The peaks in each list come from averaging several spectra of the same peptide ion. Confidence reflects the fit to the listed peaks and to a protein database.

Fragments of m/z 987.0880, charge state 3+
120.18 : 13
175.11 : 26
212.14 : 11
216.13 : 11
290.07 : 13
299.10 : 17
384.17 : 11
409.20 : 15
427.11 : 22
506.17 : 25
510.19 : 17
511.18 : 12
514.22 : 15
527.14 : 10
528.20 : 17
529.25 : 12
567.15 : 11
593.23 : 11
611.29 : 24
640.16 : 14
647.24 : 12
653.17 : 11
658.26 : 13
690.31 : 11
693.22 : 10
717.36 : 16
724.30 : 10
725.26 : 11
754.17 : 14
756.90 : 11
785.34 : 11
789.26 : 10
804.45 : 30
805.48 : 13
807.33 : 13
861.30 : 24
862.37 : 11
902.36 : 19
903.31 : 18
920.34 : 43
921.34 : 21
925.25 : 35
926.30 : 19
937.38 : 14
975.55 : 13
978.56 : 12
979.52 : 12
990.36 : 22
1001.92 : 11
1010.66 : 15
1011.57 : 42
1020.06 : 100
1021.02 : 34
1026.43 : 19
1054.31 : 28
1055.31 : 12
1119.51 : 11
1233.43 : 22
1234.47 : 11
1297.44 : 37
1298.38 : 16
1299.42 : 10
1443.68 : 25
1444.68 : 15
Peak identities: 175.11 is y1+ +R, 290.07 is y2+ +D, 506.17 is y4+ +SE, 653.17 is y5+ +M(ox), 754.17 is y6+ +T, 925.25 is y8+ +GN, 1054.31 is y9+ +E, 1298.38 is y11+ +N(deam)E, 756.90 is y13++ +TL, 1020.06 is y19++, 693.22 is b8+, 920.34 is b10+ +NI, 724.30 is b16++, 1011.57 is y19-H2O++, 789.26 is b9-H2O+, 902.36 is b10-H2O+, 807.33 is b9+ or y14++, 921.34 is b10+ iso1, 926.30 is y8+ iso1, 1055.31 is y9+ iso1, 1299.42 is y11+ iso1
Interpretation: FDSGAGSANIPGGSQTTLN(deam)EEGNTM(ox)SEDR
Match confidence: 40%
Runners-up: FDSGAGSANIPGGSQTTLNEEGN(deam)TM(ox)SEDR, 25%; FDSGAGSANIPGGSQ(deam)TTLNEEGNTM(ox)SEDR, 25%
The site of the modification is ambiguous.

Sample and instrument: This one is from Zea mays. Fragmentation method: HCD. Fragment masses are of low resolution, good to about 0.5 m/z.